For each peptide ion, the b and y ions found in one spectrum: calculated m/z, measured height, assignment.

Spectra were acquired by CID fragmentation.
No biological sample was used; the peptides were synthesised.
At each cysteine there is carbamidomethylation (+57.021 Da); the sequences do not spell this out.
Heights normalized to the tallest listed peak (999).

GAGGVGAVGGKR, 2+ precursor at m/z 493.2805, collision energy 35
175.119 [50] y1
186.087 [20] b3
243.109 [80] b4
303.214 [30] y2
322.696 [60] y7^2
342.177 [180] b5
360.235 [60] y3
372.230 [110] y8^2
399.199 [170] b6
400.741 [190] y9^2
406.225 [160] b11^2
417.257 [330] y4
429.251 [609] y10^2
464.770 [110] y11^2
516.325 [240] y5
569.304 [60] b8
587.362 [140] y6
626.326 [20] b9
644.384 [999] y7
683.347 [110] b10
743.452 [70] y8
800.474 [20] y9
811.442 [60] b11
857.495 [60] y10

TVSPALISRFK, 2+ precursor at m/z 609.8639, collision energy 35
201.123 [90] b2
288.155 [40] b3
294.181 [20] y2
382.245 [20] y6^2
417.763 [20] y7^2
450.282 [30] y3
466.290 [450] y8^2
509.806 [999] y9^2
537.314 [140] y4
559.340 [30] y10^2
569.329 [20] b6
650.398 [150] y5
763.482 [80] y6
834.520 [40] y7
925.547 [30] b9
931.572 [180] y8
1018.604 [130] y9
1072.615 [30] b10

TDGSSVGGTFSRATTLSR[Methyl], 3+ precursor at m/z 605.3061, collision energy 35
189.135 [10] y1
217.082 [70] b2
274.103 [20] b3
331.695 [20] y6^2
361.135 [30] b4
389.251 [10] y3
409.746 [30] y7^2
448.167 [10] b5
453.262 [20] y8^2
490.298 [50] y4
526.796 [50] y9^2
547.236 [90] b6
576.768 [30] b12^2
577.320 [60] y10^2
591.346 [40] y5
634.341 [999] y12^2
662.383 [30] y6
662.810 [10] b14^2
683.875 [310] y13^2
713.334 [10] b15^2
727.392 [420] y14^2
762.326 [10] b9
769.876 [10] b16^2
770.908 [140] y15^2
799.418 [839] y16^2
856.932 [60] y17^2

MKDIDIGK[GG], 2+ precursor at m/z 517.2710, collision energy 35
244.631 [20] b4^2
260.143 [120] b2
261.156 [250] y1
318.177 [999] y2
358.686 [20] b6^2
375.170 [80] b3
387.197 [250] b7^2
431.261 [380] y3
451.751 [190] y7^2
488.254 [579] b4
546.288 [320] y4
603.281 [400] b5
659.372 [60] y5
716.365 [829] b6
773.386 [160] b7
774.399 [470] y6
902.494 [80] y7

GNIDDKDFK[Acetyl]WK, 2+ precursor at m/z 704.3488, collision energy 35
285.156 [80] b3
333.192 [430] y2
383.200 [60] y5^2
400.183 [70] b4
447.248 [80] y6^2
503.298 [310] y3
504.761 [410] y7^2
515.210 [180] b5
538.256 [20] b9^2
562.275 [450] y8^2
618.817 [839] y9^2
631.296 [70] b10^2
643.305 [90] b6
650.366 [999] y4
675.838 [210] y10^2
758.332 [579] b7
765.393 [909] y5
893.488 [859] y6
905.400 [180] b8
1008.515 [729] y7
1075.505 [659] b9
1123.542 [959] y8
1236.626 [120] y9
1261.585 [390] b10